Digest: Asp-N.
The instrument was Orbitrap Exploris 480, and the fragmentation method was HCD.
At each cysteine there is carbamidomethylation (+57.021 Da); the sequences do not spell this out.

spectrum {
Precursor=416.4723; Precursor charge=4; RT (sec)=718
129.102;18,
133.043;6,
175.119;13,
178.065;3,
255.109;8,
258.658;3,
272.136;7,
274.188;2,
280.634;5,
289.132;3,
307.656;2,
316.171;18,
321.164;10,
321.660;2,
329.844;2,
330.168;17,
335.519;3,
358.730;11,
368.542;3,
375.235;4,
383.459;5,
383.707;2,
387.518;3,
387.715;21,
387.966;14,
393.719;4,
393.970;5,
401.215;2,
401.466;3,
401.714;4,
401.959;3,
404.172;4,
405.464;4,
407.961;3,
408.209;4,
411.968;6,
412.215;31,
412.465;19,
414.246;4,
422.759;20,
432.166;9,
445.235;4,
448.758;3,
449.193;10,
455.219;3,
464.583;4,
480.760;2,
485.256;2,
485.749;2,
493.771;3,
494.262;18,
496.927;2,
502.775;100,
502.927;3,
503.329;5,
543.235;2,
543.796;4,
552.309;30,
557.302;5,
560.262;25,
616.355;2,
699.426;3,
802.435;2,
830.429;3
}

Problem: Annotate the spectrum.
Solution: imm. C(cam) at 133.043, y1 at 175.119, b2-NH3 at 255.109, b2 at 272.136, y2 at 274.188, b4^2 at 280.634, internal CK at 289.132, b5-H2O^2 at 321.164, b5^2 at 330.168, y8^3 at 335.519, y6^2 at 358.730, y9^3 at 368.542, y3 at 375.235, b9^3 at 387.518, y12^4 at 387.715, y12^4+i at 387.966, a3 at 404.172, prec-H2O^4 at 411.968, prec-NH3^4 at 412.215, prec-NH3^4+i at 412.465, y7-NH3^2 at 414.246, y7^2 at 422.759, b3 at 432.166, internal RCK at 445.235, y11^3 at 464.583, y8-H2O^2 at 493.771, y8-NH3^2 at 494.262, b12^3 at 496.927, y8^2 at 502.775, y4 at 503.329, b4-NH3 at 543.235, y9-NH3^2 at 543.796, y9^2 at 552.309, b4 at 560.262, y10^2 at 616.355, y6-NH3 at 699.426

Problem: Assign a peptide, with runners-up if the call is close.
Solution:
- DRCKVCQGRKTVR: 99%